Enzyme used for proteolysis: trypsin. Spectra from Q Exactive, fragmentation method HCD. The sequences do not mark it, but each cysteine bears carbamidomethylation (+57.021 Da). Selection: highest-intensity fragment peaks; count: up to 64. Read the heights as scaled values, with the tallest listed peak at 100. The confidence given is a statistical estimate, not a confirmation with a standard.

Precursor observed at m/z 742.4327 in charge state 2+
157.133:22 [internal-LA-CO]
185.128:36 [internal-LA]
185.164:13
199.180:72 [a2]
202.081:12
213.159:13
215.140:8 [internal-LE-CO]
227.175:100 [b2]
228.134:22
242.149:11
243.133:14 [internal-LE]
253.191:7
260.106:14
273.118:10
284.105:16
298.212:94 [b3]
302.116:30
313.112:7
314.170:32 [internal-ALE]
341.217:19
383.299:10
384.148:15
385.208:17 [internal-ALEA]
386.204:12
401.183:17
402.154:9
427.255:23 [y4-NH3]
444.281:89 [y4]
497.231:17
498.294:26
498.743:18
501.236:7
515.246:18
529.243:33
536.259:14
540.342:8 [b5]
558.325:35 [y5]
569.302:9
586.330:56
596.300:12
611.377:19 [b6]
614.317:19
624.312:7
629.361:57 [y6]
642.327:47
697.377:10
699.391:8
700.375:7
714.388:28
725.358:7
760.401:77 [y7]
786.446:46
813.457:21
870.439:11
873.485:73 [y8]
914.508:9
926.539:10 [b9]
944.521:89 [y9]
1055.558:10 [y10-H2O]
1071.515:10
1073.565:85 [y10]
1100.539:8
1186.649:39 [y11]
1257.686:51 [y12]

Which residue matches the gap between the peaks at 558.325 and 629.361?
Observed difference: 71.036. Matching residue: alanine (A). Residue mass: 71.037.

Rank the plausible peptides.
LLALEALMANPSIK (very strong, 99%)

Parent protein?
Elongation factor TuA, chloroplastic (TUFA, Q40450, Nicotiana sylvestris), residues 245 to 258; the same sequence is also encoded elsewhere (other genes: 3).